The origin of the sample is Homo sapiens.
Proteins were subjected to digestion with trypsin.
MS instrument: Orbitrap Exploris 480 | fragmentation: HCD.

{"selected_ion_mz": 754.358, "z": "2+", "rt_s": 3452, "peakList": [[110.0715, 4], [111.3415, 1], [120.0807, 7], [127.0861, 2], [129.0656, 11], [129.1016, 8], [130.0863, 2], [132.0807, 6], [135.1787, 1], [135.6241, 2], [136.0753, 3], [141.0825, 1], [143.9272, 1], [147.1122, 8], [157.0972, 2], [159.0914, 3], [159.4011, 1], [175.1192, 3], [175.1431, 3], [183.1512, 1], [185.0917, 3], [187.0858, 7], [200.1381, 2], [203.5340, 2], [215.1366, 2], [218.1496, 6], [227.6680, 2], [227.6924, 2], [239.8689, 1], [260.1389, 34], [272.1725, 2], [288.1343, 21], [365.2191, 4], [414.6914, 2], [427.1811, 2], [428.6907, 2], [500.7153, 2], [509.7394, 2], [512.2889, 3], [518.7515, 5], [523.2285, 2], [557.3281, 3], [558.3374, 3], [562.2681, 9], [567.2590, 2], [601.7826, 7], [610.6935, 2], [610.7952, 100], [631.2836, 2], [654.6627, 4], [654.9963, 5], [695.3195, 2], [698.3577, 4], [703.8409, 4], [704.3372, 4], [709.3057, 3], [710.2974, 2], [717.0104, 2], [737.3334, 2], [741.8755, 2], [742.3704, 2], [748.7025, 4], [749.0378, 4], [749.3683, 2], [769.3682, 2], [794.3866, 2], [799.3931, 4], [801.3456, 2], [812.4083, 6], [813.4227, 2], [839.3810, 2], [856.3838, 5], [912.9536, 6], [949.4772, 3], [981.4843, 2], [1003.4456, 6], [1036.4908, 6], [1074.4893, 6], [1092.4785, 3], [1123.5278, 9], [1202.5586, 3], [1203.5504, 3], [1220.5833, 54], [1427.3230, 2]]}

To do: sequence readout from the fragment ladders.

Neutral mass 1506.701 Da (precursor m/z 754.358, 2+).

y ladder, read from the C-terminal end, beginning with water plus a proton (19.018):
y1 147.1122: +128.0944 = K
y2 218.1496: +71.0374 = A
y3 365.2191: +147.0695 = F
y4 512.2889: +147.0698 = F
y5 698.3577: +186.0688 = W
y6 812.4083: +114.0506 = N
y7 949.4772: +137.0689 = H
y8 1036.4908: +87.0136 = S
y9 1123.5278: +87.0370 = S
y10 1220.5833: +97.0555 = P
What remains between the final y ion and the whole peptide (MH+)? 287.13 = a gap, perhaps M + R, or T + W

These steps get as far as [287.13 Da]PSSHNWFFAK, leaving the gaps open.

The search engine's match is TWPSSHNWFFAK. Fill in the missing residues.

The gap of 287.13 is TW, calculated 287.127.
Total: 1506.704 Da calculated, 1506.701 Da from the precursor.

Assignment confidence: 0.99
What each peak is: 610.80 is y10 2+, 1220.58 is y10, 260.14 is a2, 288.13 is b2, 562.27 is y9 2+, 1123.53 is y9, 147.11 is y1, 129.10 is y1-H2O, 120.08 is immonium F, 601.78 is y10-H2O 2+, 812.41 is y6, 1036.49 is y8, 218.15 is y2, 518.75 is y8 2+, 110.07 is immonium H, 698.36 is y5, 365.22 is y3, 704.34 is y11 2+ 13C, 703.84 is y11 2+, 949.48 is y7, 1203.55 is y10-NH3, 512.29 is y4, 709.31 is int PSSHNW, 159.09 is immonium W, 185.09 is int PS, 1202.56 is y10-H2O, 695.32 is y11-NH3 2+, 523.23 is int PSSHN, 157.10 is int PS-CO, 509.74 is y8-H2O 2+, 200.14 is y2-H2O, 130.09 is y1-NH3